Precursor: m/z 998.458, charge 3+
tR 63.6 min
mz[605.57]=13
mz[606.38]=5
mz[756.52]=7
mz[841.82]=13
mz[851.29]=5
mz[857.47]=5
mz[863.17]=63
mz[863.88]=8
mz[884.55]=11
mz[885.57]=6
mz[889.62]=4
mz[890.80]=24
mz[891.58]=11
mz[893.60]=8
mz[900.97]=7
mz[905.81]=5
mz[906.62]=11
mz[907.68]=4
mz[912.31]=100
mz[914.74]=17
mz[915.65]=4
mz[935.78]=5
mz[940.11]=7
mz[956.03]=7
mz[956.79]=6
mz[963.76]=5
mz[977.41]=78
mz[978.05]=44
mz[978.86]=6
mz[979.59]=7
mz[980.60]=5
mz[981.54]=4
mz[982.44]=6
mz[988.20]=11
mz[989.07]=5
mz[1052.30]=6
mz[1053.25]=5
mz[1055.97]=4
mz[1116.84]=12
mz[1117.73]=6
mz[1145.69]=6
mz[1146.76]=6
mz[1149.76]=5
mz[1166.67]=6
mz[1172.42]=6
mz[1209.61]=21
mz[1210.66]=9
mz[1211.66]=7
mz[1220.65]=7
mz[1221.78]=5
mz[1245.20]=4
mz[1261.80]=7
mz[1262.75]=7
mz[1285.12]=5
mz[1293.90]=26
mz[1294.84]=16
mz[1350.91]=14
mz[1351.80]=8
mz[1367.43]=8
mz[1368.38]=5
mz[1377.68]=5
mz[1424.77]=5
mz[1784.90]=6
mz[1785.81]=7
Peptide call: MEFPEQEKFPSSFAEPLDKGEM[Oxidation]EFK [90%]
Modifications: oxidation on M22 | Calculated mass: 2992.3511 Da | Explained intensity: 32% | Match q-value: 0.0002 | Protein: Microtubule-associated protein 2 (Map2, P20357) | Species: Mus musculus
Marked peaks: y6 (756.52), y7 +K (884.55), y10 +PLD (1209.61), y10^2 (605.57), y16^2 (914.74), y17^2 +F (988.20), y18^2 +K (1052.30), y19^2 +E (1116.84), y21^2 +EQ (1245.20), y22^2 +P (1293.90), y22^3 (863.17), y23^2 +F (1367.43), b9 (1166.67), b15 (1784.90), b23^2 or b11 (1350.91), y7 iso1 (885.57), y10 iso1 (1210.66), b15 iso1 (1785.81)

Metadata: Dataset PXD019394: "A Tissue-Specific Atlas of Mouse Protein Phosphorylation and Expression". Sampled organism(s): Mus musculus. Conditions of this sample: run type: fraction series; material: brain; extract: whole proteome, in-gel tryptic digest; fraction: 2. Protease for the digest: trypsin. MS instrument: LTQ Orbitrap | fragmentation: CID. Expect fragment mass errors of up to 0.5 m/z.